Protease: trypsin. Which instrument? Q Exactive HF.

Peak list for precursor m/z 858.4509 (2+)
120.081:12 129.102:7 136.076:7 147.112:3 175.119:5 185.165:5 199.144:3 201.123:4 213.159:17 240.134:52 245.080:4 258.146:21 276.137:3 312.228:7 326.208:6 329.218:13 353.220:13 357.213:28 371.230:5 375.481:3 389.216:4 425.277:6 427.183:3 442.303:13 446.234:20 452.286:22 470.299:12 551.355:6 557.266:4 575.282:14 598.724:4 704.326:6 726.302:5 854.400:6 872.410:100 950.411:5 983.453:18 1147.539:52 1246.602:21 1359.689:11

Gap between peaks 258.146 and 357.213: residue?
It works out to 99.067, which fits valine (V) (residue mass 99.068).

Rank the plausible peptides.
* GTVVLVFQPAEEGGGGAK | confident

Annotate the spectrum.
immonium F = 120.081; y1-H2O = 129.102; y1 = 147.112; int(VL-CO) = 185.165; int(VV) = 199.144; y2-NH3 = 201.123; int(VL) = 213.159; b3-H2O = 240.134; b3 = 258.146; int(FQ) = 276.137; int(VVL) = 312.228; a4 = 329.218; b4 = 357.213; y5 = 389.216; int(PAEE) = 427.183; a5 = 442.303; y6 = 446.234; b5-H2O = 452.286; b5 = 470.299; b6-H2O = 551.355; y7-H2O = 557.266; y7 = 575.282; y8 = 704.326; y10-H2O = 854.400; y10 = 872.410; y11-NH3 = 983.453; y12 = 1147.539; y13 = 1246.602; y14 = 1359.689

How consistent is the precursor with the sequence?
The theoretical value, m/z 858.4518, yields a relative error of -1.0 ppm.

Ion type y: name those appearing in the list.
y1, y5, y6, y7, y8, y10, y12, y13 and y14.

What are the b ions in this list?
b3, b4 and b5.